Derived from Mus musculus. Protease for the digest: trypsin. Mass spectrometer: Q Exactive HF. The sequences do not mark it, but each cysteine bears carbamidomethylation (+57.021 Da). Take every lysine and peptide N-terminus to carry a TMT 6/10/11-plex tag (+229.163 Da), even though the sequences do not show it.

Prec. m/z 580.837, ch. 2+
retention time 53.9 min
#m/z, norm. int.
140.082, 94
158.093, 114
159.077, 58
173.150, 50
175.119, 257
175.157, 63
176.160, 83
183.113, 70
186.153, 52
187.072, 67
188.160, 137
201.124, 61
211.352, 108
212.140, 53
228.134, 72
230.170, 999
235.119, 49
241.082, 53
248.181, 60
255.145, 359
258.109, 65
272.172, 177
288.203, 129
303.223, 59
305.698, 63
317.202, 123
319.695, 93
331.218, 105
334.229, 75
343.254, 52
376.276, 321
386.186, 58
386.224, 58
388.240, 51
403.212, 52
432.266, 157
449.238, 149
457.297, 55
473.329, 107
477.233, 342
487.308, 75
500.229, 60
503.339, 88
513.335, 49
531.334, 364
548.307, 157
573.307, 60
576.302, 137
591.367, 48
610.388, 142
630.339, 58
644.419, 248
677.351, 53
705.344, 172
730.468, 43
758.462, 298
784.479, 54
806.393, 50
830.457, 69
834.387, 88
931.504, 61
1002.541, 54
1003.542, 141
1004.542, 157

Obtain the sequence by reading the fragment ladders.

The precursor appears at m/z 580.837 with charge 2+; its neutral mass is 1159.659 Da.

y ions: C-terminus first, starting mass water plus a proton (19.018):
y1 175.119: +156.101 = R
y2 272.172: +97.053 = P
y3 403.212: +131.040 = M
y5 630.339: +227.127 = tentatively A + R, or L/I + N, or Q + V, order unknown
y7 830.457: +200.118 = tentatively L/I + S, or T + V, order unknown
From the last y ion up to MH+: 330.21 = T with the terminal +229.16

b ions read from the N-terminal end; the starting point is a proton (1.007):
b1 331.218: +330.211 = T with the terminal +229.16
b2 432.266: +101.048 = T
b3 531.334: +99.068 = V
b4 644.419: +113.085 = L/I
b5 758.462: +114.043 = N
Last b ion to whole peptide (MH+, less water): 384.19 = an unresolved gap

Result: TTVINMPR, 1159.659 Da (calculated). The ladders do not distinguish L from I.

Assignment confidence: near certain
What each peak is:
  175.119 y1
  272.172 y2
  403.212 y3
  630.339 y5
  830.457 y7
  331.218 b1
  432.266 b2
  531.334 b3
  644.419 b4
  758.462 b5
  158.093 y1-NH3
  255.145 y2-NH3
  386.186 y3-NH3
  500.229 y4-NH3
  303.223 a1
  503.339 a3
  730.468 a5
  230.170 intact tag